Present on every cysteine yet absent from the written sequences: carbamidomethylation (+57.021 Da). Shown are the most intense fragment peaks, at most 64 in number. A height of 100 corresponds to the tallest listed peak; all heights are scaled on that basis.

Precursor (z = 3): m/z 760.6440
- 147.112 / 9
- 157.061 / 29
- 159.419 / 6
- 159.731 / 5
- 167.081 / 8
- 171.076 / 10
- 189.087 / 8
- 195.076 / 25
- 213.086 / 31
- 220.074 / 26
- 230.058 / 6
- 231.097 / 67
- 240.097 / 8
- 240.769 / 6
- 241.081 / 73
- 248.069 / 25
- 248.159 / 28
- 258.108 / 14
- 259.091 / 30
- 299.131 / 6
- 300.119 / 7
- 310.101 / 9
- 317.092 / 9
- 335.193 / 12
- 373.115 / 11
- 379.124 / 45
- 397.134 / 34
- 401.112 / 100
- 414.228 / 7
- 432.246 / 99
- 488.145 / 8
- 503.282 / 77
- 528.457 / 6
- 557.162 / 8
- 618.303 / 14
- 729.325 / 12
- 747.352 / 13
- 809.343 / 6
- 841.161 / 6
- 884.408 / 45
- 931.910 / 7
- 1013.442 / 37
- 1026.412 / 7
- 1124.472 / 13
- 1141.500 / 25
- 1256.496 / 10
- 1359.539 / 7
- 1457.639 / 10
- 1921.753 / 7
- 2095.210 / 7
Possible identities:
#1 EECSSTESTQQEHEDAPSTK 0.99
Monoisotopic mass: 2278.9132 Da
Matched intensity: 72%
Backbone bonds with an ion: 12 of 19
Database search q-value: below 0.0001
From protein: Pleckstrin homology-like domain family B member 1 (PHLDB1, Q86UU1)
Organism: Homo sapiens
Assigned peaks: 147.112 [y1], 248.159 [y2], 335.193 [y3], 432.246 [y4], 503.282 [y5], 618.303 [y6], 747.352 [y7], 884.408 [y8], 1013.442 [y9], 1141.500 [y10], 1457.639 [y13], 729.325 [y13(2+)], 259.091 [b2], 414.228 [y4-18], 1124.472 [y10-17], 241.081 [b2-18], 401.112 [b3-18], 488.145 [b4-18], 231.097 [a2], 171.076 [internal ST-18], 189.087 [internal ST], 220.074 [internal CS-28], 230.058 [internal CS-18], 240.097 [internal QE-18], 248.069 [internal CS], 258.108 [internal QE]

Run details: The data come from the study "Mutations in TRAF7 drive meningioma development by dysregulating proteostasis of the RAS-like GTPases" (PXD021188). In terms of species, the sample is from Homo sapiens. Peptides were produced with trypsin as the protease. Analysis was carried out on Q Exactive HF.